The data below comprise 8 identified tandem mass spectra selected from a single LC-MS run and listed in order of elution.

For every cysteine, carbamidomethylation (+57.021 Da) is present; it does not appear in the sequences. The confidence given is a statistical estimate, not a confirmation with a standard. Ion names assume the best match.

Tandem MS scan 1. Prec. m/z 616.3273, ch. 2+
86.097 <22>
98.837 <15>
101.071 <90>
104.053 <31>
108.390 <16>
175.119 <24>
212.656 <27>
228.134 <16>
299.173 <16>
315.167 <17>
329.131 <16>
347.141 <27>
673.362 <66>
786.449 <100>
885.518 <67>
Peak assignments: y1 +R (175.119); y5 (673.362); y6 +I (786.449); y7 +V (885.518); b3 +MSQ (347.141); b3-H2O (329.131); internal-QV (228.134); internal-SQV (315.167); L/I immonium (86.097); Q immonium (101.071); M immonium (104.053)
Candidates, best first: {"MSQVIQQELR": "fairly high"}
PTMs: none
Share of listed intensity explained: 87%
Cleavages seen: 4 of 9
From protein: Glycerol-3-phosphate dehydrogenase [NAD(P)+] (gpsA, A0AAJ5SL08)
Residues: 126-135
Order not shown by the fragments: M1-Q3, Q6-L9

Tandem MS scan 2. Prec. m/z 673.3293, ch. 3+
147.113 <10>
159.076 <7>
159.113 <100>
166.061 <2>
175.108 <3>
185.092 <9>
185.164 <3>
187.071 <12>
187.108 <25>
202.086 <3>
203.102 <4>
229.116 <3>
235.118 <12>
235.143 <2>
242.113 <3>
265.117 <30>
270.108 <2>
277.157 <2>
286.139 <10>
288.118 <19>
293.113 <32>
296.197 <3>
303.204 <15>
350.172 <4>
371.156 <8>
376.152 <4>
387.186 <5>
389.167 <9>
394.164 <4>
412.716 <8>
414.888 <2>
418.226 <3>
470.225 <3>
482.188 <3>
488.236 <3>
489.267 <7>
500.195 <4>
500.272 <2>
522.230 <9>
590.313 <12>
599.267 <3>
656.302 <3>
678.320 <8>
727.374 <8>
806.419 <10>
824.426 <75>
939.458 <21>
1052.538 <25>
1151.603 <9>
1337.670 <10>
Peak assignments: y1 +K (147.113); y3 +GV (303.204); y4 +D (418.226); y5 +A (489.267); y6 +T (590.313); y7 +H (727.374); y8 +P (824.426); y8++ (412.716); y9 +D (939.458); y9++ (470.225); y10 +I (1052.538); y11 +V (1151.603); y13 +GE (1337.670); b2 +SV (187.108); b3 +Y (350.172); y8-H2O (806.419); a2 (159.113); internal-TG (159.076); internal-TT-CO (175.108); internal-TT-H2O (185.092); internal-GE (187.071); internal-TT (203.102); internal-PH (235.118); internal-YE-CO (265.117); internal-TGE-H2O (270.108); internal-GEV (286.139); internal-TGE (288.118); internal-YE (293.113); internal-YET-H2O (376.152); internal-TGEV (387.186); internal-ETTG (389.167); internal-YET (394.164); internal-PHTAD (522.230)
Candidates, best first: {"SVYETTGEVIDPHTADGVK": "high"}
PTMs: none
Share of listed intensity explained: 90%
Cleavages seen: 13 of 18
Order not shown by the fragments: S1-V2, E4-T6, G7-E8, G17-V18

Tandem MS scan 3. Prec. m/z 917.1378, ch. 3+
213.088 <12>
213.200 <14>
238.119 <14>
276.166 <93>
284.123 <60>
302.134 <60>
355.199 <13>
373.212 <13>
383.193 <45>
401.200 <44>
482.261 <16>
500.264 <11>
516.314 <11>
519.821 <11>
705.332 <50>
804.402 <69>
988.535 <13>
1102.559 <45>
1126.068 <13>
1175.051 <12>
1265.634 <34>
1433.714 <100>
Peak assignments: y2 +TR (276.166); y5 +WQD (705.332); y6 +V (804.402); y8 +AI (988.535); y9 +N (1102.559); y10 +Y (1265.634); y12 +PA (1433.714); b3 +ETA (302.134); b4 +V (401.200); b5 +V (500.264); b2-H2O (213.088); b3-H2O (284.123); b4-H2O (383.193); b5-H2O (482.261)
Candidates, best first: {"ETAVVWDKTTGKPAYNAIVWQDTR": "fairly high"}
PTMs: none
Share of listed intensity explained: 86%
Cleavages seen: 10 of 23
From protein: Glycerol kinase GlpK (glpK, A0ACD4B1M4)
Residues: 83-106
Order not shown by the fragments: E1-A3, W6-K12, P13-A14, A17-I18, W20-D22, T23-R24

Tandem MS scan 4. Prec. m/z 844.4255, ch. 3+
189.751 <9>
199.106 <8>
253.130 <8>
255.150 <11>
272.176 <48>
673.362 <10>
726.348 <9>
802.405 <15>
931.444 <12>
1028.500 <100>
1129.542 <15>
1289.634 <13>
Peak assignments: y6 (673.362); y7 +E (802.405); y8 +E (931.444); y9 +P (1028.500); y10 +T (1129.542); b11 (1289.634); a2 (272.176); internal-TP (199.106)
Candidates, best first: {"WIAGTRQPDYTITPEEAAEQVR": "fairly high"}
PTMs: none
Share of listed intensity explained: 86%
Cleavages seen: 6 of 21
Order not shown by the fragments: W1-T11, A17-R22

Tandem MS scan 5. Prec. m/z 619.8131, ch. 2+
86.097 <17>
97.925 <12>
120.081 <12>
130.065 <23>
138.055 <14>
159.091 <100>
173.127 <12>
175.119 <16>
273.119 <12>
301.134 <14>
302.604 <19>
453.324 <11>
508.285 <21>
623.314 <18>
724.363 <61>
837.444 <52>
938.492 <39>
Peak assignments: y1 +R (175.119); y4 +VAY (508.285); y5 +D (623.314); y6 +T (724.363); y7 +L (837.444); y8 +T (938.492); b3 +GGW (301.134); L/I immonium (86.097); W immonium (159.091)
Candidates, best first: {"GGWTLTDVAYR": "high"}
PTMs: none
Share of listed intensity explained: 74%
Cleavages seen: 6 of 10
From protein: Htaa domain-containing protein (F6W70_11720, A0AAD3X0I5)
Residues: 1190-1200
Order not shown by the fragments: G1-W3, V8-Y10

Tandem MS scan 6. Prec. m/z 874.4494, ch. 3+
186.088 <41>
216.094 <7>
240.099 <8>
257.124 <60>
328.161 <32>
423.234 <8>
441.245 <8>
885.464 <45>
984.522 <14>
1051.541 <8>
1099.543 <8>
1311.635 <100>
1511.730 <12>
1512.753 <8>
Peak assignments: y3 +TFR (423.234); y7 (885.464); y8 +V (984.522); y9 +D (1099.543); y11 +PD (1311.635); y13 +SL (1511.730); b2 +NA (186.088); b3 +A (257.124); b4 +A (328.161); b5 +L (441.245); b3-NH3 (240.099)
Candidates, best first: {"NAAALGLTNVNASLPDDVPEHVTFR": "fairly high"}
PTMs: none
Share of listed intensity explained: 94%
Cleavages seen: 10 of 24
From protein: 16S RNA G1207 methylase RsmC (F6W70_07080, A0A4Y4B986)
Residues: 102-126
Order not shown by the fragments: N1-A2, G6-A12, S13-L14, P15-D16, P19-V22, T23-R25

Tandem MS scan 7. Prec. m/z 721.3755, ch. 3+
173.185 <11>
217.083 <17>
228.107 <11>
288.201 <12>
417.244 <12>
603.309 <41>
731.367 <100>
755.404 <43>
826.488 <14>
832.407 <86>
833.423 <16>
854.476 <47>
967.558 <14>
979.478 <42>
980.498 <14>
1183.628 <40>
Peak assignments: y2 +LR (288.201); y3 +E (417.244); y5 +AD (603.309); y7 +GA (731.367); y8 +T (832.407); y9 +F (979.478); b7 (755.404); b8 +V (854.476); b9 +L (967.558); b11 +SE (1183.628); internal-SE (217.083)
Candidates, best first: {"VDDRGVLVLSEFTGAADELR": "fairly high"}
PTMs: none
Share of listed intensity explained: 87%
Cleavages seen: 9 of 19
Order not shown by the fragments: V1-L7, S10-E11, G14-A15, A16-D17, L19-R20

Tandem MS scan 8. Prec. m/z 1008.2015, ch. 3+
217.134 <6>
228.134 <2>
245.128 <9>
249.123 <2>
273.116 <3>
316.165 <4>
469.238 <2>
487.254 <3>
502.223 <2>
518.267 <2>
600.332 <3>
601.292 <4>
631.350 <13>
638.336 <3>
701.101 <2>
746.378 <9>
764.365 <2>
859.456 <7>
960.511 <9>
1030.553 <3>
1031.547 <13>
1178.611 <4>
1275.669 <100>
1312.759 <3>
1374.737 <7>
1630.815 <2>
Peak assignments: y5 (518.267); y6 +L (631.350); y7 +D (746.378); y8 +L (859.456); y9 +T (960.511); y10 +A (1031.547); y11 +F (1178.611); y12 +P (1275.669); y12++ (638.336); y13 +V (1374.737); b5 (487.254); b6 +L (600.332); b5-H2O (469.238); b10-H2O (1030.553); internal-PF-CO (217.134); internal-NL (228.134); internal-PF (245.128); internal-PFA (316.165)
Candidates, best first: {"ITSANLATLYVTSGGAQVPFATLDLSNAAR": "fairly high"}
PTMs: none
Share of listed intensity explained: 91%
Cleavages seen: 11 of 29
Order not shown by the fragments: I1-N5, A7-Q17, S26-R30

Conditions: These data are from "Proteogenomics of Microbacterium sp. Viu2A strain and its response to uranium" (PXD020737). The sample originates from Microbacterium sp. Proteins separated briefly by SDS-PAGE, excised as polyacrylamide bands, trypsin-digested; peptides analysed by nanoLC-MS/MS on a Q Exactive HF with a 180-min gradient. Digestion enzyme: trypsin. Measurements were performed with Q Exactive HF as the instrument.